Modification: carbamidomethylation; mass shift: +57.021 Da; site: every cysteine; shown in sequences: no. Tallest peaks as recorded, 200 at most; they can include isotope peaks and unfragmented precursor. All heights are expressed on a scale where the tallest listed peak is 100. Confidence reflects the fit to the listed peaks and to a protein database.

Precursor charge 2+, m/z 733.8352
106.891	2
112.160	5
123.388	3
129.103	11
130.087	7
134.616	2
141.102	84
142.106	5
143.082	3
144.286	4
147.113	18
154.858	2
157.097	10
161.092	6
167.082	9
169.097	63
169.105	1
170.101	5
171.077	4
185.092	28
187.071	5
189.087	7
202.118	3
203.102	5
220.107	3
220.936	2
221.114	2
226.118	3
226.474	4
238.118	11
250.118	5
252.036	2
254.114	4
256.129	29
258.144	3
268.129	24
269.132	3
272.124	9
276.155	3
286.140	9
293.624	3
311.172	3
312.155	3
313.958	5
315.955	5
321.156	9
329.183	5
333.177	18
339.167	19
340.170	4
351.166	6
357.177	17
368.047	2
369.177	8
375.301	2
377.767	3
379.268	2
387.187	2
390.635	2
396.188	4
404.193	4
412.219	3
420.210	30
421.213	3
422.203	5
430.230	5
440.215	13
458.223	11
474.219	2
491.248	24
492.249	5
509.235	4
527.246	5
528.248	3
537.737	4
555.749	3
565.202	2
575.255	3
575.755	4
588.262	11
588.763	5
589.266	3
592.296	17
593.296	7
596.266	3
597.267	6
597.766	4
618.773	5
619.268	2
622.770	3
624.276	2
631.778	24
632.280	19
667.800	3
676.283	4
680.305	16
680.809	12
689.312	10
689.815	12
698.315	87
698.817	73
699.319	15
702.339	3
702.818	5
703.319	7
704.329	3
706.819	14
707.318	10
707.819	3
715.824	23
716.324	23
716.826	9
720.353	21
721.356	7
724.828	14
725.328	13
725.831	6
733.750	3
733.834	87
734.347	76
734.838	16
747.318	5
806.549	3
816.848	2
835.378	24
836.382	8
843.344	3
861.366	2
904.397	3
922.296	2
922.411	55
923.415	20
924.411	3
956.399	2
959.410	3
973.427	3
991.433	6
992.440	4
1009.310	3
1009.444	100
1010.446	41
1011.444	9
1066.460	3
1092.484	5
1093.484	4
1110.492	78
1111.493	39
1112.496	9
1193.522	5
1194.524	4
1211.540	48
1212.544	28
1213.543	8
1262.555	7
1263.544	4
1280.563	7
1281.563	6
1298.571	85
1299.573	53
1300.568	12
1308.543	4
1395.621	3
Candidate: APSTTSSDQTASGEK (0.99)
PTMs: none; Molecular formula: C57H95N17O28; Theoretical neutral mass: 1465.6532 Da; Error: +1.8 ppm; Intensity explained: 77%; Cleavages seen: 14 of 14; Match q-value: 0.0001; Measured neutral mass: 1465.656 Da; Residues the ladder does not order: none
Peak annotations: 147.11 -> y1, 276.16 -> y2, 333.18 -> y3, 420.21 -> y4, 491.25 -> y5, 592.30 -> y6, 720.35 -> y7, 835.38 -> y8, 922.41 -> y9, 1009.44 -> y10, 1110.49 -> y11, 555.75 -> y11(2+), 1211.54 -> y12, 1298.57 -> y13, 1395.62 -> y14, 698.32 -> y14(2+), 169.10 -> b2, 256.13 -> b3, 357.18 -> b4, 458.22 -> b5, 747.32 -> b8, 129.10 -> y1-H2O, 130.09 -> y1-NH3, 258.14 -> y2-H2O, 474.22 -> y5-NH3, 702.34 -> y7-H2O, 703.32 -> y7-NH3, 904.40 -> y9-H2O, 991.43 -> y10-H2O, 1092.48 -> y11-H2O, 1193.52 -> y12-H2O, 597.27 -> y12-H2O(2+), 1280.56 -> y13-H2O, 689.31 -> y14-H2O(2+), 238.12 -> b3-H2O, 339.17 -> b4-H2O, 440.22 -> b5-H2O, 527.25 -> b6-H2O, 141.10 -> a2, 329.18 -> a4, 430.23 -> a5, 724.83 -> prec-H2O(2+), 733.83 -> prec(2+), 157.10 -> int(PS-CO), 161.09 -> int(ST-CO), 167.08 -> int(PS-H2O), 171.08 -> int(ST-H2O), 185.09 -> int(PS), 187.07 -> int(GE), 189.09 -> int(ST), 203.10 -> int(TT), 268.13 -> int(PST-H2O), 286.14 -> int(PST), 387.19 -> int(PSTT), 142.11 -> a2 iso1, 170.10 -> b2 iso1, 269.13 -> int(PST-H2O) iso1, 340.17 -> b4-H2O iso1, 421.21 -> y4 iso1, 492.25 -> y5 iso1, 528.25 -> b6-H2O iso1, 593.30 -> y6 iso1, 597.77 -> y12-H2O(2+) iso1, 689.82 -> y14-H2O(2+) iso1, 698.82 -> y14(2+) iso1, 699.32 -> y14(2+) iso2, 704.33 -> y7-NH3 iso1, 721.36 -> y7 iso1, 725.33 -> prec-H2O(2+) iso1, 725.83 -> prec-H2O(2+) iso2, 836.38 -> y8 iso1, 923.42 -> y9 iso1, 924.41 -> y9 iso2, 992.44 -> y10-H2O iso1, 1010.45 -> y10 iso1, 1011.44 -> y10 iso2, 1093.48 -> y11-H2O iso1, 1111.49 -> y11 iso1, 1112.50 -> y11 iso2, 1194.52 -> y12-H2O iso1, 1212.54 -> y12 iso1, 1213.54 -> y12 iso2, 1281.56 -> y13-H2O iso1, 1299.57 -> y13 iso1, 1300.57 -> y13 iso2

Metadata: The protease here was trypsin. The mass spectrometer used was Orbitrap Exploris 480, with HCD as the fragmentation method.